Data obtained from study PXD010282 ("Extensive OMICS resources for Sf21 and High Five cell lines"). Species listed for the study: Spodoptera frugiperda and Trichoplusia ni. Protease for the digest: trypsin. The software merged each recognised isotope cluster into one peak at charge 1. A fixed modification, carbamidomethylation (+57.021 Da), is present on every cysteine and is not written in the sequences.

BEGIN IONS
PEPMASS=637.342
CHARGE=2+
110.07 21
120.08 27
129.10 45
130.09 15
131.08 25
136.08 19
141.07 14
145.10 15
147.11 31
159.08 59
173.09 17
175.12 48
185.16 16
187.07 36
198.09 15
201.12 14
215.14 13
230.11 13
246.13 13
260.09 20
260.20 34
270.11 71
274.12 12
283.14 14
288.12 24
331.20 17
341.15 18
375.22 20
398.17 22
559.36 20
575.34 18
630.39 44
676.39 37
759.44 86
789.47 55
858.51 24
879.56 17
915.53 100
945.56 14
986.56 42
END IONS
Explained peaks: 175.12 y1 | 559.36 y5 | 630.39 y6 | 759.44 y7 | 858.51 y8 | 915.53 y9 | 986.56 y10 | 187.07 b2 | 288.12 b3 | 270.11 b3-H2O | 341.15 b4-H2O | 398.17 b5-H2O | 159.08 a2 | 145.10 int. AT-CO | 173.09 int. AT | 230.11 int. TAG
Hits:
1. DATAGVEASALLR - firm
Mods: none; Calculated mass: 1272.6674 Da; Intensity explained: 55%; Cleavages seen: 8 of 12; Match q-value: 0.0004